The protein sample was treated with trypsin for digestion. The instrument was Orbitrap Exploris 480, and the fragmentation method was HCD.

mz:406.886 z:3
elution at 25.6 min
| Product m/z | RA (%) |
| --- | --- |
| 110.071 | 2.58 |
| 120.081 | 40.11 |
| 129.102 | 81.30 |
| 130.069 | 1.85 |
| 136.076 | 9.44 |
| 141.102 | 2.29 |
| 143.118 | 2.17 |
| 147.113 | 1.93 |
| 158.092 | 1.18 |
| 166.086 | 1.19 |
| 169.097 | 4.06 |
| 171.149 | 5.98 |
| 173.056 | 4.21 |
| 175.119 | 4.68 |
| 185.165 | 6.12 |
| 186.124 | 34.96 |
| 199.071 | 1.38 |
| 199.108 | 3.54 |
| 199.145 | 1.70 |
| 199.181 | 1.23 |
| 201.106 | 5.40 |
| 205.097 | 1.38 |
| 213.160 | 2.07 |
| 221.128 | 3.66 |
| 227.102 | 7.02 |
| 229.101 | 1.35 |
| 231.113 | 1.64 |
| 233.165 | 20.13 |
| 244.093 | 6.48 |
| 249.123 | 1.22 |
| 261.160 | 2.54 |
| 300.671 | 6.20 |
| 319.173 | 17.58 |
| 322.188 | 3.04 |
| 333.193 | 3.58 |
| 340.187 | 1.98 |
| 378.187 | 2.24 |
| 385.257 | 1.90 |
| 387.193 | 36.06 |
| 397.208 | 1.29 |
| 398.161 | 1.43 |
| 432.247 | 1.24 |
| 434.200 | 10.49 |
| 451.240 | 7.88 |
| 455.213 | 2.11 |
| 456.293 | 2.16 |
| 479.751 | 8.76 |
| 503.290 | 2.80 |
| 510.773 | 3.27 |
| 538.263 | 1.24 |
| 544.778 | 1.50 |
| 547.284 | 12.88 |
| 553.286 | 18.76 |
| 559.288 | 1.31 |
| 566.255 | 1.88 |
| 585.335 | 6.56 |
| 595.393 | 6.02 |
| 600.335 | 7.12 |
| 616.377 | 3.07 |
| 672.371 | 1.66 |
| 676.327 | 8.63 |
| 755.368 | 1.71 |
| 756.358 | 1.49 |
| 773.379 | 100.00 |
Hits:
1) LFGKPEIDGSR: 99%
Modifications: none; Elemental formula: C54H87N15O17; Theoretical neutral mass: 1217.6404 Da; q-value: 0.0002; Order taken from the database: G9-S10
Fragment matches:
m/z 175.119: y1
m/z 319.173: y3
m/z 434.200: y4
m/z 547.284: y5
m/z 676.327: y6
m/z 773.379: y7
m/z 387.193: y7(2+)
m/z 451.240: y8(2+)
m/z 479.751: y9(2+)
m/z 553.286: y10(2+)
m/z 261.160: b2
m/z 672.371: b6
m/z 158.092: y1-17
m/z 755.368: y7-18
m/z 756.358: y7-17
m/z 378.187: y7-18(2+)
m/z 544.778: y10-17(2+)
m/z 233.165: a2
m/z 173.056: int(DG)
m/z 186.124: int(GK)
m/z 199.108: int(PE-28)
m/z 205.097: int(FG)
m/z 227.102: int(PE)
m/z 333.193: int(FGK)
m/z 340.187: int(PEI)
m/z 455.213: int(PEID)
m/z 120.081: imm. F